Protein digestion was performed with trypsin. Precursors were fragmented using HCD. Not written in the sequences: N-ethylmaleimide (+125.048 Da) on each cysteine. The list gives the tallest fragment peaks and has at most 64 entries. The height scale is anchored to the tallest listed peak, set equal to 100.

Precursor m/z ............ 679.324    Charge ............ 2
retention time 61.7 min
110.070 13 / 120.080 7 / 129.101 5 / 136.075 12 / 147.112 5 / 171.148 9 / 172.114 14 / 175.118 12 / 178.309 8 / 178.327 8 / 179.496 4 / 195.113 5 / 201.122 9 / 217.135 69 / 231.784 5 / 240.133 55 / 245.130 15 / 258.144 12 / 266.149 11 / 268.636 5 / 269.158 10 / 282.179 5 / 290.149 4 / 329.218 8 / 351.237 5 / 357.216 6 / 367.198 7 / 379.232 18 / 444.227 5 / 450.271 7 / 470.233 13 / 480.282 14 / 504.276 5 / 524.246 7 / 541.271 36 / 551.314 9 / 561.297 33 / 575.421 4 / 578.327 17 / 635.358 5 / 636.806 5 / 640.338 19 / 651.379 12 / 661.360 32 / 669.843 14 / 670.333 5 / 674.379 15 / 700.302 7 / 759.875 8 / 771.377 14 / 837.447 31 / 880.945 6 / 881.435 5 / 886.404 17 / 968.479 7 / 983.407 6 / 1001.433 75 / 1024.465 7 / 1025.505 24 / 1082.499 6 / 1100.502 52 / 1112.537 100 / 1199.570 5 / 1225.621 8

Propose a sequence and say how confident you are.
ASVVDDMVASNHL
Reliability: high, 99%
Runners-up: none in contention

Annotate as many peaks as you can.
110.070 = imm. H | 240.133 = b3-H2O | 258.144 = b3 | 269.158 = y2 | 329.218 = a4 | 357.216 = b4 | 470.233 = y4 | 524.246 = y5-NH3 | 541.271 = y5 | 640.338 = y6 | 700.302 = b7-H2O | 771.377 = y7 | 886.404 = y8 | 1001.433 = y9 | 1082.499 = y10-H2O | 1100.502 = y10 | 1199.570 = y11

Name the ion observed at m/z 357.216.
The peak at m/z 357.216 is the ion b4, which here means the first 4 residues (ASVV), charge 1+.

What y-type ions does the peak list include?
y2, y4, y5, y6, y7, y8, y9, y10 and y11.

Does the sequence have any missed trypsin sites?
Count: 0.